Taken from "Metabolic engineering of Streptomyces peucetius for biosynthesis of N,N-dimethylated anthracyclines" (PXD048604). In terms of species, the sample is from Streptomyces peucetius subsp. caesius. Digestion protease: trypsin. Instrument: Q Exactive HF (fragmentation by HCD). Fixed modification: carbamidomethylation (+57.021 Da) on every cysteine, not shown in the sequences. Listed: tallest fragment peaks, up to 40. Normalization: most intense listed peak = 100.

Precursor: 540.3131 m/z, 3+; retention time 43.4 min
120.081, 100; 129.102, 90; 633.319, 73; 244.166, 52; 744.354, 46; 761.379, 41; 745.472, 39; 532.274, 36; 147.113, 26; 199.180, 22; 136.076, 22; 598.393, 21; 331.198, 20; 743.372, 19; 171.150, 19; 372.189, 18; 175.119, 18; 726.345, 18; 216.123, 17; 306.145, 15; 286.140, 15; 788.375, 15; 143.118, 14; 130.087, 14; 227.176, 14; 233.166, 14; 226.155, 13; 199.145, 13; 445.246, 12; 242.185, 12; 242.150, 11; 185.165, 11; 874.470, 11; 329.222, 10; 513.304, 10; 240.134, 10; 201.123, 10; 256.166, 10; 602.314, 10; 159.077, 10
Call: LKVVSAFLQTSNSPK
Estimated confidence: confident
Modified residues: none | Elemental formula: C73H123N19O22 | Calculated monoisotopic mass: 1617.9090 Da | Precursor error: +5.2 ppm | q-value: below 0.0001 | Protein: DNA-directed RNA polymerase subunit beta' (rpoC, A0ABY6I9X6)
Fragment matches:
120.081, 100 Imm-F; 129.102, 90 y1-H2O; 633.319, 73 y6; 244.166, 52 y2; 744.354, 46 y7-NH3; 761.379, 41 y7; 745.472, 39 ?; 532.274, 36 y5; 147.113, 26 y1; 199.180, 22 ?; 136.076, 22 ?; 598.393, 21 b6; 331.198, 20 y3; 743.372, 19 y7-H2O; 171.150, 19 int. VV-CO; 372.189, 18 y7-H2O^2; 175.119, 18 ?; 726.345, 18 ?; 216.123, 17 ?; 306.145, 15 int. SAF; 286.140, 15 ?; 788.375, 15 ?; 143.118, 14 ?; 130.087, 14 y1-NH3; 227.176, 14 ?; 233.166, 14 ?; 226.155, 13 y2-H2O; 199.145, 13 int. VV; 445.246, 12 y4; 242.185, 12 b2; 242.150, 11 int. LQ; 185.165, 11 ?; 874.470, 11 y8; 329.222, 10 ?; 513.304, 10 ?; 240.134, 10 ?; 201.123, 10 ?; 256.166, 10 ?; 602.314, 10 ?; 159.077, 10 int. SA